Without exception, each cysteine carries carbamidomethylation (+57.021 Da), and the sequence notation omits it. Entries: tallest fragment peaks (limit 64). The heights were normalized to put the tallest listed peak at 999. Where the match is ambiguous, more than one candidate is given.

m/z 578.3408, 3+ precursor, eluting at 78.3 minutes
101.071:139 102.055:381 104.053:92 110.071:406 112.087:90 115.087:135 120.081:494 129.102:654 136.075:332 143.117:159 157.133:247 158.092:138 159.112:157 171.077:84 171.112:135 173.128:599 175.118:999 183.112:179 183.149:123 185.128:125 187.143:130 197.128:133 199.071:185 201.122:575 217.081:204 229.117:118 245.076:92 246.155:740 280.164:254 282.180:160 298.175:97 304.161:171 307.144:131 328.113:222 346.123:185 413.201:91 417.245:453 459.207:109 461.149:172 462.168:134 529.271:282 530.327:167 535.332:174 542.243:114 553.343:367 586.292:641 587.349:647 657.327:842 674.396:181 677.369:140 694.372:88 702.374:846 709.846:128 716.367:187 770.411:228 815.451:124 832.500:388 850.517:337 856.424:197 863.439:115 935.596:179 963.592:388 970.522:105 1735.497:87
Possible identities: {"RVPLSPLSLLAGPADAR": "near certain"}
Mods: none; Elemental formula: C77H133N23O22; Calculated mass: 1731.9996 Da; Share of listed intensity explained: 43%; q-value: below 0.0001; Species: Homo sapiens; Stretches of unproven order: R1-S5, P6-L7, P13-D15
Matched peaks:
101.071 139 unknown
102.055 381 unknown
104.053 92 unknown
110.071 406 unknown
112.087 90 imm(R-NH3)
115.087 135 unknown
120.081 494 b2-NH3++
129.102 654 unknown
136.075 332 unknown
143.117 159 unknown
157.133 247 unknown
158.092 138 y1-NH3
159.112 157 unknown
171.077 84 unknown
171.112 135 unknown
173.128 599 unknown
175.118 999 y1
183.112 179 unknown
183.149 123 unknown
185.128 125 unknown
187.143 130 unknown
197.128 133 unknown
199.071 185 unknown
201.122 575 unknown
217.081 204 unknown
229.117 118 unknown
245.076 92 unknown
246.155 740 y2
280.164 254 internal-PLS-H2O
282.180 160 unknown
298.175 97 internal-PLS
304.161 171 unknown
307.144 131 unknown
328.113 222 unknown
346.123 185 unknown
413.201 91 unknown
417.245 453 b8-NH3++
459.207 109 unknown
461.149 172 unknown
462.168 134 unknown
529.271 282 y5
530.327 167 b10-NH3++
535.332 174 b5-H2O
542.243 114 unknown
553.343 367 b5
586.292 641 y6
587.349 647 unknown
657.327 842 y7
674.396 181 unknown
677.369 140 unknown
694.372 88 unknown
702.374 846 unknown
709.846 128 unknown
716.367 187 unknown
770.411 228 y8
815.451 124 unknown
832.500 388 b8-H2O
850.517 337 b8
856.424 197 unknown
863.439 115 unknown
935.596 179 a9
963.592 388 b9
970.522 105 y10
1735.497 87 unknown

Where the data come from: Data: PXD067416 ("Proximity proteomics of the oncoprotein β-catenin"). The sample comes from Homo sapiens. The sample: strain: HEK293T; material: cells, streptavidin pull-down of biotinylated proteins; treatment: biotin; dose: 500 µM biotin; time: 3 h biotin labelling; medium: DMEM with 10% fetal bovine serum. Digest: trypsin. Mass spectrometer LTQ Orbitrap Velos, fragmentation HCD.